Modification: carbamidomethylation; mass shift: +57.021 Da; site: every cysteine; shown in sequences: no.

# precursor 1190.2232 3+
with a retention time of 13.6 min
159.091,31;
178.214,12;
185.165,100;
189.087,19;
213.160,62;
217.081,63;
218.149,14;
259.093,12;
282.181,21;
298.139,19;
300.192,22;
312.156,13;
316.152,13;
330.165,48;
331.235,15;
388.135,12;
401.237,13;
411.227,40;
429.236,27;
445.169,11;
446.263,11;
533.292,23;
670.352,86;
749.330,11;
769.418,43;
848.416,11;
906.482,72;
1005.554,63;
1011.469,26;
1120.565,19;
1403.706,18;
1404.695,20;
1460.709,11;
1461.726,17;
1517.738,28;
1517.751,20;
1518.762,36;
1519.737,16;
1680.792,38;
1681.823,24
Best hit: LVSELSGGTGGDEEEEWLYGGPWDVHVHSDLAK
ID confidence: confident, 99%
Alternatives: n/a
Monoisotopic mass: 3567.6430 Da; Matched intensity: 86%; Bonds covered: 16 of 32; Neutral mass: 3567.648 Da
Peak identities:
218.15 → y2 +AK
331.24 → y3 +L
446.26 → y4 +D
533.29 → y5 +S
670.35 → y6 +H
769.42 → y7 +V
906.48 → y8 +H
1005.55 → y9 +V
1120.57 → y10 +D
1403.71 → y12 +PW
1460.71 → y13 +G
1517.75 → y14 +G
1680.79 → y15 +Y
213.16 → b2 +LV
300.19 → b3 +S
429.24 → b4 +E
282.18 → b3-H2O
411.23 → b4-H2O
185.17 → a2
401.24 → a4
189.09 → int SE-CO
217.08 → int SE
259.09 → int EE
298.14 → int VSE-H2O
312.16 → int SEL-H2O
316.15 → int VSE
330.17 → int SEL
388.14 → int EEE
445.17 → int EEW
159.09 → imm(W)
1518.76 → y14 13C

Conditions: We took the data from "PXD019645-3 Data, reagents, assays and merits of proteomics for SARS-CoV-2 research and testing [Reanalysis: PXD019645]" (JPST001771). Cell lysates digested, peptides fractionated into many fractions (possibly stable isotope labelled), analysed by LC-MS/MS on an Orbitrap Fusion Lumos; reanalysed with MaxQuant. Experimental condition: material: cells. Proteins were proteolysed with trypsin. The peptides were measured on Orbitrap Fusion Lumos.